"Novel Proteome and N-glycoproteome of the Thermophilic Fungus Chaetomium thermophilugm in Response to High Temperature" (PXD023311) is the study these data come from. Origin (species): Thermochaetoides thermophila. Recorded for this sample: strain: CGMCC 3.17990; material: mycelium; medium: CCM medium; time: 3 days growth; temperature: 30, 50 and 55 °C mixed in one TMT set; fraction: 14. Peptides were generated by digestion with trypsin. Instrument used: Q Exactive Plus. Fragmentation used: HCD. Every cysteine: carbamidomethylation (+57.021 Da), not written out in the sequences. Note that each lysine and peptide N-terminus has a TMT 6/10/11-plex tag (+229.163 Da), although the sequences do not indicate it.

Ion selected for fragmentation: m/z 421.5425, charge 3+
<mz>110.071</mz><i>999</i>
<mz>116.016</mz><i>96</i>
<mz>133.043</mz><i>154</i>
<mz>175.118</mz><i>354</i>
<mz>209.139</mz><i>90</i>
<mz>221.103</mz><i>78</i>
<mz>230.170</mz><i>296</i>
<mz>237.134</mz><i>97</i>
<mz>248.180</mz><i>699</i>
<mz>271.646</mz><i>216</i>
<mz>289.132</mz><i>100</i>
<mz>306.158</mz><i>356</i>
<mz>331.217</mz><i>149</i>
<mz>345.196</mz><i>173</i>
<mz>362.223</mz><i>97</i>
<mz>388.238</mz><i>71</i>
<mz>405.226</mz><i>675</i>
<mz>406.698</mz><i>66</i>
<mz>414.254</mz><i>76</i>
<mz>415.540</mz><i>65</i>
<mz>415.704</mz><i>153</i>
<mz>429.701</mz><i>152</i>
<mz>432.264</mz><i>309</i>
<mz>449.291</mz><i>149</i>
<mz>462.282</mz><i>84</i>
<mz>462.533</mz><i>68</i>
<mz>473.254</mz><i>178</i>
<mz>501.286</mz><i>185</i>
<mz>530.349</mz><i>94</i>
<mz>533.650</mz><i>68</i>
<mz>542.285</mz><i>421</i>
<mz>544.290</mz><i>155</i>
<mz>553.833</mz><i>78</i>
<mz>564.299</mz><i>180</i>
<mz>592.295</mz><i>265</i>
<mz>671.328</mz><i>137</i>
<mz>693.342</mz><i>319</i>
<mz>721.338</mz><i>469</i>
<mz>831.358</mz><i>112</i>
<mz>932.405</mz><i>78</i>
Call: TTCEHVMR
Posterior probability: 99%
Other contenders: none close
PTMs: only the fixed ones | Precursor error: -4.2 ppm | Share of listed intensity explained: 71% | Bond coverage: 7 of 7 | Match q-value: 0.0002 | Source protein: Serine/threonine-protein kinase TOR (CTHT_0046380, G0S9M0) | Protein's organism: Chaetomium thermophilum | Observed mass: 1261.606 Da
Explained peaks:
175.118 y1
306.158 y2
405.226 y3
542.285 y4
271.646 y4(2+)
671.328 y5
831.358 y6
932.405 y7
331.217 b1
432.264 b2
592.295 b3
721.338 b4
429.701 b5(2+)
289.132 y2-17
414.254 b2-18
564.299 a3
693.342 a4
415.540 precursor-18(3+)
209.139 HV-28 internal
237.134 HV internal
110.071 immonium H
133.043 immonium C(cam)
230.170 whole tag